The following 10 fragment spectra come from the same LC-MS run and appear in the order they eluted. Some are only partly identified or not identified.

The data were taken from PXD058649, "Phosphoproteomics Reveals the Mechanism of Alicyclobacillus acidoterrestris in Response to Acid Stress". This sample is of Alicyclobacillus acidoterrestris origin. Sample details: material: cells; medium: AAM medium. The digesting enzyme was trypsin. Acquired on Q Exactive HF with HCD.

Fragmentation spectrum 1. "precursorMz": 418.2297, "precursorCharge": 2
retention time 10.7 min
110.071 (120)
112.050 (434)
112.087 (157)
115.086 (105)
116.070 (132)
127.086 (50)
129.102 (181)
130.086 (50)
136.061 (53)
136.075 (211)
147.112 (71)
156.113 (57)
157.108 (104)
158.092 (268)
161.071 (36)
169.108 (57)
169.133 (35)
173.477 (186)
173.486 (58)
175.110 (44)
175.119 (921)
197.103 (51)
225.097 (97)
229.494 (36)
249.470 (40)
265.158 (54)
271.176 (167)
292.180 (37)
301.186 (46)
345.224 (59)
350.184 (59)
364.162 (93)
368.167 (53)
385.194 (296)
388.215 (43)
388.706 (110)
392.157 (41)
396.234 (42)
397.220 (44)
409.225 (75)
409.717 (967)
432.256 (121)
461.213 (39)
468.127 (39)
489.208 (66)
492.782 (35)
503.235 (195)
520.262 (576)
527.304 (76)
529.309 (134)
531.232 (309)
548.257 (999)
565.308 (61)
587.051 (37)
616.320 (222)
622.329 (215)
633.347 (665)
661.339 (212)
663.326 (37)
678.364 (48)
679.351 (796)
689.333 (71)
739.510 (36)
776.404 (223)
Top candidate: RGGGGYIR (99%)
Elemental formula: C35H58N14O10 | Calculated mass: 834.4460 Da | Source protein: Transcriptional regulator CtsR (K1I37_01520, T0BZQ4) | Observed mass: 834.445 Da
Marked peaks: 175.119 y1 +R, 565.308 y5, 622.329 y6 +G, 679.351 y7 +G, 385.194 b5, 548.257 b6 +Y, 661.339 b7 +I, 157.108 y1-H2O, 158.092 y1-NH3, 271.176 y2-NH3, 197.103 b2-NH3, 368.167 b5-NH3, 531.232 b6-NH3, 520.262 a6, 633.347 a7, 409.225 prec-H2O++, 409.717 prec-NH3++, 112.087 Imm-R-NH3, 136.075 Imm-Y

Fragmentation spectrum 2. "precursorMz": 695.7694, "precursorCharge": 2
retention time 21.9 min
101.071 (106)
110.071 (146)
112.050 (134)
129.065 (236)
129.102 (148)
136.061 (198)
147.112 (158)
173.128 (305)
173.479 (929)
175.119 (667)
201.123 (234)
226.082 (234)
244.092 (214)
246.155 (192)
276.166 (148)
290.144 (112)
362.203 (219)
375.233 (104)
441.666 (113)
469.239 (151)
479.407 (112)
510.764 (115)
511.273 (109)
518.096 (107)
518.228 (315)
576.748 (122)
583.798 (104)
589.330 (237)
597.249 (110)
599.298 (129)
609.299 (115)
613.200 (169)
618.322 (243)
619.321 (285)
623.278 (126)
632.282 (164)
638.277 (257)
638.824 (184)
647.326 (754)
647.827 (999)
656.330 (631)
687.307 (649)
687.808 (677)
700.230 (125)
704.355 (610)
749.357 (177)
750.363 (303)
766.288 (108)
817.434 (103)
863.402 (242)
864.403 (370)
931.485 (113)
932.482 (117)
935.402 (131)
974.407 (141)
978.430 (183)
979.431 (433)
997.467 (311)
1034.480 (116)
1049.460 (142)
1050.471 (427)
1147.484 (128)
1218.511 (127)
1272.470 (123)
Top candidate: S[Phospho]SSADNMNEVTR (40%); alternatively SS[Phospho]SADNMNEVTR (25%); alternatively SSS[Phospho]ADNMNEVTR (20%)
Source protein: UPF0122 protein K1I37_09515 (K1I37_09515, A0A9E7D195) | Observed mass: 1389.524 Da
Marked peaks (best match): 175.119 y1 +R, 276.166 y2 +T, 375.233 y3 +V, 618.322 y5 +NE, 749.357 y6 +M, 863.402 y7 +N, 978.430 y8 +D, 1049.460 y9 +A, 244.092 b3-H3PO4

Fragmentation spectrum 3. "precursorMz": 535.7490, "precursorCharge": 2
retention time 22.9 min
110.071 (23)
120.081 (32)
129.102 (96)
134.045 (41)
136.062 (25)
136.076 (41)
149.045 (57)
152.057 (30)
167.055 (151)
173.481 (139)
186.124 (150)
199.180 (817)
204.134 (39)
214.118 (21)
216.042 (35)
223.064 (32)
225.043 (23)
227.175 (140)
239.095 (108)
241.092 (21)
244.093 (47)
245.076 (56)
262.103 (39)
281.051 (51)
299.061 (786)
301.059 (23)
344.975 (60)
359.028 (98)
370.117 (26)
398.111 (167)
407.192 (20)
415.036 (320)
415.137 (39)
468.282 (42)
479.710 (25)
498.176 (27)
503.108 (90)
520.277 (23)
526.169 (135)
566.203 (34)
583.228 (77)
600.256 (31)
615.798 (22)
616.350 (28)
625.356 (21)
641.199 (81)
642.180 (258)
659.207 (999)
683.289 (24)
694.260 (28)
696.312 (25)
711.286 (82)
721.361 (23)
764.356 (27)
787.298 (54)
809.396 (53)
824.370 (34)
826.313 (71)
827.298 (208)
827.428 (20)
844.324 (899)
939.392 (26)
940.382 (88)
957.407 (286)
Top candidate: LLGKPGY[Phospho]QD (99%)
Elemental formula: C45H72N11O17P | Calculated mass: 1069.4845 Da | Source protein: Glucose-6-phosphate isomerase (pgi, T0CJK8) | Observed mass: 1069.483 Da
Marked peaks: 134.045 y1 +D, 262.103 y2 +Q, 659.207 y5 +PGY[Phospho], 787.298 y6 +K, 844.324 y7 +G, 957.407 y8 +L, 227.175 b2 +LL, 809.396 b7, 244.093 y2-H2O, 245.076 y2-NH3, 641.199 y5-H2O, 642.180 y5-NH3, 826.313 y7-H2O, 827.298 y7-NH3, 939.392 y8-H2O, 940.382 y8-NH3, 199.180 a2, 186.124 internal GK, 301.059 internal GY[Phospho], 398.111 internal PGY[Phospho], 526.169 internal PGY[Phospho]Q, 136.076 Imm-Y, 216.042 Imm-Y(ph)

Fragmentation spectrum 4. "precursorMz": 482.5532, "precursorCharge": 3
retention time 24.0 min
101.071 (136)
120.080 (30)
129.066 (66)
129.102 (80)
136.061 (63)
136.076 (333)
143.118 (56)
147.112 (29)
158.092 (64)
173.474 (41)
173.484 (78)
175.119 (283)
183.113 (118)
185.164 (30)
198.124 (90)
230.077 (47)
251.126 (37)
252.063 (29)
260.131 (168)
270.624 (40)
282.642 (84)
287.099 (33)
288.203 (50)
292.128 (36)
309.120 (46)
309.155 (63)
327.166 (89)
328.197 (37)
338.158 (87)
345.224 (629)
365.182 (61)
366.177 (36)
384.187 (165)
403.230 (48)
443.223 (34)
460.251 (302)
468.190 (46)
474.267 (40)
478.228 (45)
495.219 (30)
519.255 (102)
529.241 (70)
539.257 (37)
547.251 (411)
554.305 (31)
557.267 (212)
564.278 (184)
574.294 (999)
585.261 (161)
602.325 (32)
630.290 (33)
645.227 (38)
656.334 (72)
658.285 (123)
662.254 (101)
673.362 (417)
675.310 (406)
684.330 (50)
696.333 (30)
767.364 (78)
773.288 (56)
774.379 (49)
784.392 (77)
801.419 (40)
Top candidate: S[Phospho]KEGYQVNDGIR (99%)
Elemental formula: C57H93N18O24P | Calculated mass: 1444.6348 Da | Source protein: Translation initiation factor IF-3 (infC, A0A9E6ZS41) | Observed mass: 1444.638 Da
Marked peaks: 175.119 y1 +R, 288.203 y2 +I, 345.224 y3 +G, 460.251 y4 +D, 574.294 y5 +N, 673.362 y6 +V, 801.419 y7 +Q, 645.227 b5, 773.288 b6 +Q, 158.092 y1-NH3, 328.197 y3-NH3, 443.223 y4-NH3, 557.267 y5-NH3, 656.334 y6-NH3, 784.392 y7-NH3, 198.124 b2-H3PO4, 327.166 b3-H3PO4, 384.187 b4-H3PO4, 547.251 b5-H3PO4, 675.310 b6-H3PO4, 338.158 b6-H3PO4++, 774.379 b7-H3PO4, 230.077 internal ND, 287.099 internal NDG, 292.128 internal YQ, 478.228 internal KEGY, 101.071 Imm-Q, 136.076 Imm-Y

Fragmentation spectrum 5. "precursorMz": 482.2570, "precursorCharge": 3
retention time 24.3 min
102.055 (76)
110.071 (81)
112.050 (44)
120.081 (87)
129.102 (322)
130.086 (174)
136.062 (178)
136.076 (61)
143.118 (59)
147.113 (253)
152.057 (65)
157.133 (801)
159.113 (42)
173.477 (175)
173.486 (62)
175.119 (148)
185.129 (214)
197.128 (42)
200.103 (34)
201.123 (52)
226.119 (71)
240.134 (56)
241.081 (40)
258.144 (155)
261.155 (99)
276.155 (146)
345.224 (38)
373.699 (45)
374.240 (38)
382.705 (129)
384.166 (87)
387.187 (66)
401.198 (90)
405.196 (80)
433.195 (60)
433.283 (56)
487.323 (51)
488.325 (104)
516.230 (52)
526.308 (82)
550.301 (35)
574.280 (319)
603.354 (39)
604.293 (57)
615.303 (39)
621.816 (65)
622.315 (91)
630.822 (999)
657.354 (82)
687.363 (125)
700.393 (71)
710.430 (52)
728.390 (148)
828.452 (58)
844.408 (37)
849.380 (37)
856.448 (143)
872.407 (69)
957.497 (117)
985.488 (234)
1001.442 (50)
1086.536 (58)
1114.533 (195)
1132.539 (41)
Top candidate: ALLARANMAQEEK (99%)
Elemental formula: C60H105N19O20S | Calculated mass: 1443.7504 Da | Source protein: Enoyl-[acyl-carrier-protein] reductase FabL (fabL, T0C564) | Observed mass: 1443.749 Da
Marked peaks: 147.113 y1 +K, 276.155 y2 +E, 405.196 y3 +E, 604.293 y5 +AQ, 849.380 y7 +NM, 574.280 y10++ +ARA, 630.822 y11++ +L, 687.363 y12++ +L, 185.129 b2 +AL, 710.430 b7, 129.102 y1-H2O, 130.086 y1-NH3, 258.144 y2-H2O, 387.187 y3-H2O, 516.230 y4-NH3, 621.816 y11-H2O++, 157.133 a2, 200.103 internal AQ, 102.055 Imm-E, 622.315 y11-H2O++ M+1

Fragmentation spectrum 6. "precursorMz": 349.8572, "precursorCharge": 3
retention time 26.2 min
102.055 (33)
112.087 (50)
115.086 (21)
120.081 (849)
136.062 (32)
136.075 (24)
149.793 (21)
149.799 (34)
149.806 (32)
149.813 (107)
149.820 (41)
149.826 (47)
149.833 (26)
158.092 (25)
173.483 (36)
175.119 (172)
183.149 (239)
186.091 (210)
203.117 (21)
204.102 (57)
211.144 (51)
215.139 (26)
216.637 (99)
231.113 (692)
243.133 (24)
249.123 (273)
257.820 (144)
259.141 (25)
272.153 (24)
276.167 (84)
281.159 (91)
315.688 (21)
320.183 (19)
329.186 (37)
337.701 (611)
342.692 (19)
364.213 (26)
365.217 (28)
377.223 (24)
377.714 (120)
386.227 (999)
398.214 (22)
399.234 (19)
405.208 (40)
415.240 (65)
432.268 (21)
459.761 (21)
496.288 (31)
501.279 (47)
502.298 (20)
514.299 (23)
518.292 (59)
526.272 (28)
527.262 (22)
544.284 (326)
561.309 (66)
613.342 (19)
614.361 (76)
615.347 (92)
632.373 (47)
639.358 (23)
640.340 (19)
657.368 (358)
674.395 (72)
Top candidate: EFPLERTR (99%)
Elemental formula: C46H74N14O14 | Calculated mass: 1046.5509 Da | Source protein: Elongation factor G (fusA, T0BZT0) | Observed mass: 1046.550 Da
Marked peaks: 175.119 y1 +R, 276.167 y2 +T, 432.268 y3 +R, 216.637 y3++, 561.309 y4 +E, 281.159 y4++, 674.395 y5 +L, 337.701 y5++, 386.227 y6++ +P, 257.820 y6+++, 459.761 y7++ +F, 158.092 y1-NH3, 259.141 y2-NH3, 415.240 y3-NH3, 544.284 y4-NH3, 272.153 y4-H2O++, 657.368 y5-NH3, 329.186 y5-NH3++, 377.223 y6-H2O++, 377.714 y6-NH3++, 102.055 a1, 249.123 a2, 183.149 internal PL-CO, 211.144 internal PL, 215.139 internal LE-CO, 243.133 internal LE, 399.234 internal LER, 496.288 internal PLER, 112.087 Imm-R-NH3, 120.081 Imm-F

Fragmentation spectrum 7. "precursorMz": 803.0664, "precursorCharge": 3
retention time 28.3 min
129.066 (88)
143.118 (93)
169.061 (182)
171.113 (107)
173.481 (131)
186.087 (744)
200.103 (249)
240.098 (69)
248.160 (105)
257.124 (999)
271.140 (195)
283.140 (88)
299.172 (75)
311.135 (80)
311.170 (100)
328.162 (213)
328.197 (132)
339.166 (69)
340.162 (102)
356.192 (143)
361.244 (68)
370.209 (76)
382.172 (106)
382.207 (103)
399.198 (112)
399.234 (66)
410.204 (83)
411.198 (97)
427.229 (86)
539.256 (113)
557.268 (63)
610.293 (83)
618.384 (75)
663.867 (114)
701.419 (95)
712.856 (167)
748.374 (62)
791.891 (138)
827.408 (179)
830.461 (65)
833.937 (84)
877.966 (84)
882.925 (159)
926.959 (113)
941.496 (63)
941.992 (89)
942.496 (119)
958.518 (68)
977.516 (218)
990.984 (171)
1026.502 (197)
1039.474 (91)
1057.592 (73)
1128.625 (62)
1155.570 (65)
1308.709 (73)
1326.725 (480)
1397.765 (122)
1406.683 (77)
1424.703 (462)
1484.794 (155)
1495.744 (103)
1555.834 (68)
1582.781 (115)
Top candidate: GQAVAGAAQASAPTAVQET[Phospho]KELTK (99%)
Elemental formula: C98H168N29O39P | Calculated mass: 2406.1792 Da | Source protein: PTS system mannitol-specific EIICB component (K1I37_20545, T0CZM4) | Observed mass: 2406.177 Da
Marked peaks: 248.160 y2 +TK, 361.244 y3 +L, 618.384 y5 +KE, 1155.570 y9, 1424.703 y12 +PTA, 712.856 y12++, 1495.744 y13 +A, 748.374 y13++, 1582.781 y14 +S, 791.891 y14++, 827.408 y15++ +A, 926.959 y17++ +AQ, 990.984 y19++ +GA, 1026.502 y20++ +A, 186.087 b2 +GQ, 257.124 b3 +A, 356.192 b4 +V, 427.229 b5 +A, 701.419 y6-H3PO4, 830.461 y7-H3PO4, 958.518 y8-H3PO4, 1039.474 y8-NH3, 1057.592 y9-H3PO4, 1128.625 y10-H3PO4, 1326.725 y12-H3PO4, 1406.683 y12-H2O, 663.867 y12-H3PO4++, 1397.765 y13-H3PO4, 1484.794 y14-H3PO4, 1555.834 y15-H3PO4, 882.925 y16-NH3++, 877.966 y17-H3PO4++, 941.992 y19-H3PO4++, 977.516 y20-H3PO4++, 169.061 b2-NH3, 240.098 b3-NH3, 339.166 b4-NH3, 410.204 b5-NH3, 328.197 a4, 399.234 a5, 129.066 internal AG, 143.118 internal AV-CO, 171.113 internal AV, 200.103 internal QA, 271.140 internal AAQ, 299.172 internal QAV, 328.162 internal GAAQ, 370.209 internal QAVA, 942.496 y19-H3PO4++ M+1

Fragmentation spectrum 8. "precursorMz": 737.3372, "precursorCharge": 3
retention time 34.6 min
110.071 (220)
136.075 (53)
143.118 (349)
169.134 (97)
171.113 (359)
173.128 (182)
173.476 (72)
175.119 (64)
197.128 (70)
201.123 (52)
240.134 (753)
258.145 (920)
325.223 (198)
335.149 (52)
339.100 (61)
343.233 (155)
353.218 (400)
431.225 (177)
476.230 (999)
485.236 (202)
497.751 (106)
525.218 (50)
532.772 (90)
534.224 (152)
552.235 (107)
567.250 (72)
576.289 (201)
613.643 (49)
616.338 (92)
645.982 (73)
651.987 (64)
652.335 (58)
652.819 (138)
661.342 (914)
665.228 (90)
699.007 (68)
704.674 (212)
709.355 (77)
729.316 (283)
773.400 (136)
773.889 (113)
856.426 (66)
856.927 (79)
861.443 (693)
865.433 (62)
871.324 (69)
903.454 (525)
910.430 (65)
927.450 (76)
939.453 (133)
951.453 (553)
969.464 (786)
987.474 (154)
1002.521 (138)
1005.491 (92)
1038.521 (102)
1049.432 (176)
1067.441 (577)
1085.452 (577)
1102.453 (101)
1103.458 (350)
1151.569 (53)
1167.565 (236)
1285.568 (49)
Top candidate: ENDRVDPLVEHLQPS[Phospho]HSAS (55%); alternatively ENDRVDPLVEHLQPSHS[Phospho]AS (35%)
Source protein: tRNA uridine(34) hydroxylase (trhO, T0C7W9) | Observed mass: 2208.990 Da
Marked peaks (best match): 665.228 y6, 729.316 b6, 939.453 b8 +PL, 1038.521 b9 +V, 1167.565 b10 +E, 652.819 b11++ +H, 709.355 b12++ +L, 567.250 y6-H3PO4, 856.426 b15-H3PO4++, 704.674 prec-H3PO4+++, 110.071 Imm-H, 856.927 b15-H3PO4++ M+1

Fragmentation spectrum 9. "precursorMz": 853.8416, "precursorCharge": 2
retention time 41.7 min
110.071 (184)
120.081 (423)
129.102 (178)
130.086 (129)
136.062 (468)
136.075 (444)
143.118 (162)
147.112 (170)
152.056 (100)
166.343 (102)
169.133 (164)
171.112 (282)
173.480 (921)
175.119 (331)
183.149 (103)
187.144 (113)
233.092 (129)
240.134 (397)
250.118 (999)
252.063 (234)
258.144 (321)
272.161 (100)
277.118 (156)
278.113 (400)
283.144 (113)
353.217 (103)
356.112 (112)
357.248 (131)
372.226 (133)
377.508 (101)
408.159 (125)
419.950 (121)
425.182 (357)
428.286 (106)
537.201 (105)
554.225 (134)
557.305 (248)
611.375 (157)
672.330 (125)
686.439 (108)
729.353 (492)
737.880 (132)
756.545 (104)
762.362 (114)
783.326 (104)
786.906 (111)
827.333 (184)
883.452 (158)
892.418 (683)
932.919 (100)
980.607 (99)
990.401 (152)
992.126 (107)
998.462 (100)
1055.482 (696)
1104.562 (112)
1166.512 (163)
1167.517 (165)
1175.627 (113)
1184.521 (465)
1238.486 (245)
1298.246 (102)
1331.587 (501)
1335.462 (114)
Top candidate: NYFEYYGDGQGVS[Phospho]K (99%)
Elemental formula: C74H100N17O28P | Calculated mass: 1705.6661 Da | Source protein: 6-carboxy-5,6,7,8-tetrahydropterin synthase (K1I37_03110, T0BVT2) | Observed mass: 1705.669 Da
Marked peaks: 147.112 y1 +K, 827.333 y8, 990.401 y9 +Y, 278.113 b2 +NY, 425.182 b3 +F, 554.225 b4 +E, 129.102 y1-H2O, 130.086 y1-NH3, 372.226 y4-H3PO4, 557.305 y6-H3PO4, 672.330 y7-H3PO4, 729.353 y8-H3PO4, 892.418 y9-H3PO4, 1055.482 y10-H3PO4, 1184.521 y11-H3PO4, 1331.587 y12-H3PO4, 408.159 b3-NH3, 537.201 b4-NH3, 250.118 a2, 277.118 internal FE, 120.081 Imm-F, 136.075 Imm-Y

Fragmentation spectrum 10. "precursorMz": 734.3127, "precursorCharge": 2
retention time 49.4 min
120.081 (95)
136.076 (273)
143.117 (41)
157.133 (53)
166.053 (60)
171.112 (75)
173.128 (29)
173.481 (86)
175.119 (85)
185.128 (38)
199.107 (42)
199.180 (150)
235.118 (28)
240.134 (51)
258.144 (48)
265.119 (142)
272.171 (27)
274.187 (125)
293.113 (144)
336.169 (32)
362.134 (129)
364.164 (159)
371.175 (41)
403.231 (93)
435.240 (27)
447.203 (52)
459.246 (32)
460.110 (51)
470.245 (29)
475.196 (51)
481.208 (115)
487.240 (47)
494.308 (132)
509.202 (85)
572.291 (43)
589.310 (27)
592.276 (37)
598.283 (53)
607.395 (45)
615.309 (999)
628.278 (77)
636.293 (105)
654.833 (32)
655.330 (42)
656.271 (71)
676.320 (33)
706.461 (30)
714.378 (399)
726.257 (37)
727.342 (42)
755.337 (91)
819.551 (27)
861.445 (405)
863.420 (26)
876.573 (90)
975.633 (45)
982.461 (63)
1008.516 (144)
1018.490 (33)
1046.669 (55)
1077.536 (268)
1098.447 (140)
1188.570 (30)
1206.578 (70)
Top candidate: YES[Phospho]FFVPDEVR (99%)
Elemental formula: C65H91N14O23P | Calculated mass: 1466.6119 Da | Source protein: Transketolase (tkt, T0BI13) | Observed mass: 1466.611 Da
Marked peaks: 175.119 y1 +R, 274.187 y2 +V, 403.231 y3 +E, 615.309 y5 +PD, 714.378 y6 +V, 861.445 y7 +F, 1008.516 y8 +F, 293.113 b2 +YE, 460.110 b3 +S[Phospho], 598.283 y5-NH3, 1077.536 y9-H3PO4, 1206.578 y10-H3PO4, 362.134 b3-H3PO4, 509.202 b4-H3PO4, 656.271 b5-H3PO4, 755.337 b6-H3PO4, 265.119 a2, 120.081 Imm-F, 136.076 Imm-Y